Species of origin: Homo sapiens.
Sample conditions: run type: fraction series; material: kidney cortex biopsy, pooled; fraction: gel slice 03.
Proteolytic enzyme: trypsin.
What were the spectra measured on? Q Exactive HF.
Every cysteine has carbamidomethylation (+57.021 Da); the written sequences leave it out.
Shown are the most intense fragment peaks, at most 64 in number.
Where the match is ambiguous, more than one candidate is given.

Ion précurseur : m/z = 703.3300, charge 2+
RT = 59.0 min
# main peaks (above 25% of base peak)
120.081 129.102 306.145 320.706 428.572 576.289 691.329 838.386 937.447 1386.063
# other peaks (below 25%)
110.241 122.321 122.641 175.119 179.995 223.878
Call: GFTYVFDLCQR (prob. 0.99)
Modifications: only the fixed ones
Molecular formula: C64H92N16O18S
Calculated monoisotopic mass: 1404.6496 Da
Error: -3.0 ppm
Intensity explained: 48%
Cleavages seen: 5 of 10
Protein's organism: Homo sapiens
Measured neutral mass: 1404.645 Da
Residues whose order the peaks leave open: G1-T3, F6-D7, L8-Q10
Peak identities:
| m/z | ion |
|---|---|
| 120.081 | Imm-F |
| 175.119 | y1 |
| 306.145 | b3 |
| 576.289 | y4 |
| 838.386 | y6 |
| 937.447 | y7 |